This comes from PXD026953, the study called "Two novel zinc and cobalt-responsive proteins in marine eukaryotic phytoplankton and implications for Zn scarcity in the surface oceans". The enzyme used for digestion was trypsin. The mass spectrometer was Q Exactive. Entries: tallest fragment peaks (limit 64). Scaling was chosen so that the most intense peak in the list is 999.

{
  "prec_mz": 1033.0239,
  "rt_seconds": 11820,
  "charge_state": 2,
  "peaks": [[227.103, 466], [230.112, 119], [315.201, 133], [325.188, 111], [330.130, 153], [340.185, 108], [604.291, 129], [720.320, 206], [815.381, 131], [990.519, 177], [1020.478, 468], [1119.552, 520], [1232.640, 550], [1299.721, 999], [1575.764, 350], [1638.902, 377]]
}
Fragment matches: b3+ 230.112; b4-H2O+ 325.188; EEA internal 330.130; y5+ 604.291; b7+ 720.320; b8-H2O+ 815.381; y9+ 1020.478; y10+ 1119.552; y11+ 1232.640; y14+ 1575.764
Interpretation: AGTLFDDIIVTDSLEEAQK
Conf.: 0.90
Close rivals: none close
Mods: none | Formula: C90H145N21O34 | Matched intensity: 55% | Bond coverage: 7 of 18 | From protein: Calreticulin-like protein (THAPSDRAFT_34810, B8C4G1) | Protein positions: 331-349 | Observed mass: 2064.033 Da | Order taken from the database: A1-T3, L4-F5, T11-L14, E15-K19